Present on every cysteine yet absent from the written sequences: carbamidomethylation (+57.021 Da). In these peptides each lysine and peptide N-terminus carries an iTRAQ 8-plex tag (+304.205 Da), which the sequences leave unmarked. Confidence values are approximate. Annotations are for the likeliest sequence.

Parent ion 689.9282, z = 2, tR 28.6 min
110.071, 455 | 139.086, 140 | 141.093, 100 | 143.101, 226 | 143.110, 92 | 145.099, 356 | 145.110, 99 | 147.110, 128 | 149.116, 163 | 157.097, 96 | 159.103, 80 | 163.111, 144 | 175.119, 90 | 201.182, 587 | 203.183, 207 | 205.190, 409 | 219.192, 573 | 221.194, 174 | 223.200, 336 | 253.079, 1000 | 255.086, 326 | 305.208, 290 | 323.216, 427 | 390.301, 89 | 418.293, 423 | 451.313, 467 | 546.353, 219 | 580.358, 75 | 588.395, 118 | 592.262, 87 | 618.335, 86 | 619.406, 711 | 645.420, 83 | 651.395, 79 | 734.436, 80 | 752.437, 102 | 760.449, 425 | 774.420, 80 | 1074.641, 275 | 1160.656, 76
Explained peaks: 390.301 [a1], 418.293 [b1], 451.313 [y1], 546.353 [b2], 619.406 [y3], 645.420 [b3], 734.436 [y4], 760.449 [b4]
What it could be:
- IQVDPAK (0.95)
Modified residues: only the fixed ones
Elemental formula: C48[13C]14H107N15[15N]2O17
Error: -1.6 ppm
Explained intensity: 25%
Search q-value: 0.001
Taxon: Penaeus vannamei

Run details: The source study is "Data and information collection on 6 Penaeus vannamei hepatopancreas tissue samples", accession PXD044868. Species sampled: Penaeus vannamei. The sample: material: hepatopancreas; treatment: white spot syndrome virus infection; time: 12 h post infection. The digest was prepared with trypsin. Spectrometer: Q Exactive HF.